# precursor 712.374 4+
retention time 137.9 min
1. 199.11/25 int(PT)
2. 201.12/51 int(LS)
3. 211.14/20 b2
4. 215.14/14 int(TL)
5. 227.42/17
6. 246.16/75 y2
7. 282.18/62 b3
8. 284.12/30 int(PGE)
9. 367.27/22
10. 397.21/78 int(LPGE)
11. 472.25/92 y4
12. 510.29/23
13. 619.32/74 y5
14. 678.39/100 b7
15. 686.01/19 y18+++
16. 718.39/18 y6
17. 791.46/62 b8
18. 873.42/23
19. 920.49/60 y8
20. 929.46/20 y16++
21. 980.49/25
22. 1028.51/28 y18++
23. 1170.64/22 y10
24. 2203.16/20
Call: LPALPGEIPTLSDWADHLTTVFPEAR 0.90
Modified residues: none
Elemental formula: C131H200N32O39
Cleavages seen: 11 of 25
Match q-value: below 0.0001
Protein: Glutamate--cysteine ligase (Pden_2845, A1B5Y5)
Measured neutral mass: 2845.467 Da
Order taken from the database: L1-P2, L4-E7, P9-T10, L11-D16, H17-L18, P23-E24, A25-R26

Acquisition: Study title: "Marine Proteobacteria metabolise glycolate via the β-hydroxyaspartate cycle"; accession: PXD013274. Species of origin: Paracoccus denitrificans PD1222. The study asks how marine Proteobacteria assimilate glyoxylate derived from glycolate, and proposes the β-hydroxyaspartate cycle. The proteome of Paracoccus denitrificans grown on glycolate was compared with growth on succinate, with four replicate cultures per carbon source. Sample details: strain: PD1222; material: cells; time: mid-exponential phase; extract: SDS lysate, tryptic peptides (SP3). Digested with trypsin. The measurements were made on Q Exactive.